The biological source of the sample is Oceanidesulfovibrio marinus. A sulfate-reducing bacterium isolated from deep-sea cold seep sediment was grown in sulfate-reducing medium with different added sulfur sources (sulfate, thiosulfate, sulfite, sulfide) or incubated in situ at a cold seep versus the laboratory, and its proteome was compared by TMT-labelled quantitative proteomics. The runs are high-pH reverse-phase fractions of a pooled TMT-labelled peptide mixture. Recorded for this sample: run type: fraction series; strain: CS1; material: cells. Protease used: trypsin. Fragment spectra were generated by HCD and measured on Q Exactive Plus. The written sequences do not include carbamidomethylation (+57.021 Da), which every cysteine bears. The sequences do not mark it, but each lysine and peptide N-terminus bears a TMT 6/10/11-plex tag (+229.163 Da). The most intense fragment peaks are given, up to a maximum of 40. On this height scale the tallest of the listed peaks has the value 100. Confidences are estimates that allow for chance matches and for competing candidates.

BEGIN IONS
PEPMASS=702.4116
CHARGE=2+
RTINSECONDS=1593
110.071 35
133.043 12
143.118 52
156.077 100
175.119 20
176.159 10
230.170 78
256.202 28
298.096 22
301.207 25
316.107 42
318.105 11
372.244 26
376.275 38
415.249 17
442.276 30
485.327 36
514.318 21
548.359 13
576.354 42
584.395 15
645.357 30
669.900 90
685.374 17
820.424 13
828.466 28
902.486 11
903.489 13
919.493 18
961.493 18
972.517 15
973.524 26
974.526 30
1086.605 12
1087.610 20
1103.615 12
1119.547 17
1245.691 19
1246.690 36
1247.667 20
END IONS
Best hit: AAIVEDAEK
Assignment confidence: confident, 99%
Alternatives: n/a
Mods: only the fixed ones; Chemical formula: C56[13C]8H108N12[15N]2O20; Precursor error: +0.9 ppm; Matched intensity: 29%; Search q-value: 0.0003; Stretches of unproven order: E5-D6, A7-E8
Ion assignments:
m/z 376.28: y1+
m/z 576.35: y3+
m/z 820.42: y5+
m/z 919.49: y6+
m/z 1103.62: y8+
m/z 301.21: b1+
m/z 372.24: b2+
m/z 485.33: b3+
m/z 584.40: b4+
m/z 828.47: b6+
m/z 230.17: cleaved tag